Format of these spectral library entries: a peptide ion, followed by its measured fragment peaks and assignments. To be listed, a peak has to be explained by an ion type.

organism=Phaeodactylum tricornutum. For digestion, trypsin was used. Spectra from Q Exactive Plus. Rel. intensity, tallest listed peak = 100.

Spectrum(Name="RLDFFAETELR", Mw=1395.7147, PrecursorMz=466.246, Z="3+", peakList=[(102.055, 17, "imm. E"), (112.087, 3, "imm. R-NH3"), (120.081, 100, "imm. F"), (158.092, 6, "y1-NH3+"), (173.092, 3, "internal AE-CO"), (175.118, 22, "y1+"), (201.086, 3, "internal AE"), (213.086, 6, "internal ET-H2O"), (231.097, 5, "internal ET"), (271.175, 6, "y2-NH3+"), (288.202, 22, "y2+"), (385.218, 37, "b3+"), (417.244, 7, "y3+"), (518.292, 22, "y4+"), (532.286, 40, "b4+"), (629.323, 9, "y5-H2O+"), (647.335, 18, "y5+"), (651.359, 13, "a5+"), (679.354, 21, "b5+"), (700.358, 4, "y6-H2O+"), (718.370, 14, "y6+"), (722.397, 7, "a6+"), (750.393, 7, "b6+")])
Conf.: very strong, 99%

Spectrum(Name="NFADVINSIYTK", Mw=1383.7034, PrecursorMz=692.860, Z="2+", peakList=[(120.080, 61, "imm. F"), (129.102, 12, "y1-H2O+"), (130.086, 6, "y1-NH3+"), (136.075, 16, "imm. Y"), (147.112, 11, "y1+"), (173.128, 3, "internal SI-CO"), (191.117, 4, "internal FA-CO"), (201.122, 4, "internal SI"), (202.081, 4, "internal NS"), (219.111, 3, "internal FA"), (228.133, 4, "internal IN"), (230.149, 4, "y2-H2O+"), (234.123, 100, "a2+"), (245.092, 12, "b2-NH3+"), (248.160, 12, "y2+"), (249.159, 6, "internal IY-CO"), (262.117, 42, "b2+"), (265.117, 3, "internal YT"), (277.153, 3, "internal IY"), (286.138, 7, "internal ADV"), (316.128, 10, "b3-NH3+"), (333.154, 17, "b3+"), (334.136, 7, "internal FAD"), (393.212, 3, "y3-H2O+"), (399.220, 2, "internal ADVI"), (411.222, 27, "y3+"), (431.152, 4, "b4-NH3+"), (448.180, 10, "b4+"), (478.228, 3, "internal NSIY"), (524.306, 7, "y4+"), (547.249, 3, "b5+"), (611.337, 8, "y5+"), (708.350, 3, "y6-NH3+"), (725.378, 19, "y6+"), (838.461, 21, "y7+"), (937.533, 9, "y8+"), (1052.558, 14, "y9+"), (1123.596, 21, "y10+")])
Conf.: very strong, 99%

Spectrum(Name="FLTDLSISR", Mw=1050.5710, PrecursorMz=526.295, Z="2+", peakList=[(74.060, 6, "imm. T"), (86.097, 100, "imm. L/I"), (120.080, 98, "imm. F"), (158.092, 3, "y1-NH3+"), (173.127, 3, "internal LS-CO"), (175.118, 13, "y1+"), (187.143, 3, "internal LT-CO"), (189.086, 2, "internal TD-CO"), (197.128, 2, "internal LT-H2O"), (201.122, 5, "internal LS"), (215.138, 3, "internal LT"), (217.081, 3, "internal TD"), (229.117, 2, "internal DL"), (233.164, 58, "a2+"), (245.125, 4, "y2-NH3+"), (261.159, 15, "b2+"), (262.149, 3, "y2+"), (312.155, 2, "internal LTD-H2O"), (330.165, 2, "internal LTD"), (375.236, 3, "y3+"), (417.196, 2, "internal TDLS"), (443.753, 3, "y8-H2O++"), (462.264, 13, "y4+"), (575.348, 30, "y5+"), (690.375, 15, "y6+"), (773.408, 3, "y7-H2O+"), (791.421, 51, "y7+"), (886.490, 2, "y8-H2O+"), (904.505, 6, "y8+")])
Conf.: very strong, 99%

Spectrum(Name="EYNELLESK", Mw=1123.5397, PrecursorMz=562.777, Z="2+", peakList=[(84.045, 31, "imm. E-H2O"), (84.081, 39, "imm. K-NH3"), (86.097, 100, "imm. L/I"), (87.056, 29, "imm. N"), (102.055, 27, "a1+"), (129.102, 54, "y1-H2O+"), (130.086, 16, "y1-NH3+"), (136.075, 97, "imm. Y"), (147.113, 34, "y1+"), (216.134, 13, "y2-H2O+"), (234.144, 82, "y2+"), (265.118, 61, "a2+"), (275.102, 22, "b2-H2O+"), (293.112, 5, "b2+"), (345.176, 40, "y3-H2O+"), (357.176, 20, "internal NEL"), (363.186, 26, "y3+"), (389.144, 28, "b3-H2O+"), (476.271, 37, "y4+"), (518.187, 19, "b4-H2O+"), (589.355, 24, "y5+"), (700.387, 6, "y6-H2O+"), (718.398, 11, "y6+"), (832.440, 19, "y7+")])
Conf.: very strong, 99%

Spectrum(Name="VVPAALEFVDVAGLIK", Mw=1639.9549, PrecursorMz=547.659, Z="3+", peakList=[(120.081, 98, "imm. F"), (129.102, 16, "y1-H2O+"), (130.086, 8, "y1-NH3+"), (141.102, 21, "internal PA-CO"), (143.118, 5, "internal VA-CO"), (147.112, 21, "y1+"), (157.133, 5, "internal AL-CO"), (169.097, 44, "internal PA"), (171.113, 3, "internal VA"), (171.149, 100, "a2+"), (185.128, 8, "internal AL"), (187.107, 14, "internal VD-CO"), (199.144, 34, "b2+"), (215.102, 17, "internal VD"), (228.134, 8, "internal VAG"), (240.134, 83, "internal PAA"), (242.149, 15, "internal AGL"), (242.186, 3, "y2-H2O+"), (243.133, 8, "internal LE"), (260.196, 23, "y2+"), (314.171, 10, "internal ALE"), (339.201, 4, "internal VPAA"), (341.217, 4, "internal VAGL"), (343.162, 24, "internal DVAG"), (353.217, 24, "internal PAAL"), (355.232, 3, "internal AGLI"), (362.169, 5, "internal FVD"), (373.282, 3, "y3+"), (385.210, 3, "internal AALE"), (430.303, 25, "y4+"), (482.261, 38, "internal PAALE"), (501.339, 46, "y5+"), (600.408, 27, "y6+"), (629.329, 41, "internal PAALEF"), (680.402, 4, "b7+"), (715.435, 92, "y7+"), (814.499, 23, "y8+"), (961.567, 15, "y9+"), (1090.625, 11, "y10+")])
Conf.: very strong, 99%